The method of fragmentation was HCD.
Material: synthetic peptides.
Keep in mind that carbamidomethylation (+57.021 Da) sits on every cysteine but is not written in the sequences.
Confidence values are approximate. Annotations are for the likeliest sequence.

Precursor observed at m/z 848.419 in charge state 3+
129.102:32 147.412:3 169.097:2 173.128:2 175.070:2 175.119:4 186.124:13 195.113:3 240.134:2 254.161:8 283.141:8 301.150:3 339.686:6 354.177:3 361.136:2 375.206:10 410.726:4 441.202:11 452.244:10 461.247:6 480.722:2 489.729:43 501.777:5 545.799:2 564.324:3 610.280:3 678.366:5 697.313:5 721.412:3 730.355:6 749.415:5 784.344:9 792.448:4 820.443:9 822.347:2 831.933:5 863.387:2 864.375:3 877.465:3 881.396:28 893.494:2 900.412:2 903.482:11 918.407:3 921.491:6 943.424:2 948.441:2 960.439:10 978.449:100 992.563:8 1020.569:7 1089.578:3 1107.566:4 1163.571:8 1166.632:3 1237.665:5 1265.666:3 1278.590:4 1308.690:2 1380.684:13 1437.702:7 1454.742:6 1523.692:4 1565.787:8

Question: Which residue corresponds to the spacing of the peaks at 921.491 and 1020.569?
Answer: With a residue mass of 99.068, valine (V) matches the gap of 99.078.

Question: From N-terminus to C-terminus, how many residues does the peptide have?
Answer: 27 residues in total.

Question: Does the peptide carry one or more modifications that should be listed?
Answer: No modifications to list.

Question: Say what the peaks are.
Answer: y(1) +R 175.12, y(6) 610.28, y(7) +S 697.31, y(8) +S 784.34, y(9) +P 881.40, y(9) 2+ 441.20, y(10) +P 978.45, y(10) 2+ 489.73, y(12) +GK 1163.57, y(13) +D 1278.59, y(16) +SSA 1523.69, b(2) +PR 254.16, b(6) 564.32, b(7) +N 678.37, b(7) 2+ 339.69, b(8) +A 749.42, b(8) 2+ 375.21, b(9) +A 820.44, b(9) 2+ 410.73, b(10) +T 921.49, b(10) 2+ 461.25, b(11) +V 1020.57, b(14) +SSA 1265.67, b(15) +D 1380.68, b(16) +G 1437.70, b(17) +K 1565.79, b(18) 2+ +P 831.93, y(9)-H2O 863.39, y(9)-NH3 864.38, y(10)-H2O 960.44, y(10)-H2O 2+ 480.72, b(10)-H2O 903.48, b(10)-H2O 2+ 452.24, b(11)-H2O 2+ 501.78, b(12)-H2O 1089.58, a(8) 721.41, a(9) 792.45, a(10) 893.49, a(11) 992.56, a(14) 1237.67, internal-PA 169.10, internal-SS 175.07, internal-GK 186.12, internal-PP 195.11, internal-PAA 240.13, internal-DGK 301.15, internal-SSAD 361.14

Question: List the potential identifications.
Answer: PRPAAANAATVSSADGKPPSSSSSSSR (prob. 99%)

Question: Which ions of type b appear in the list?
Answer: b2, b6, b7, b8, b9, b10, b11, b14, b15, b16, b17 and b18.

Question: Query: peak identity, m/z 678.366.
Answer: m/z 678.366 is labelled b(7), which refers to the first 7 residues (PRPAAAN), charge 1+.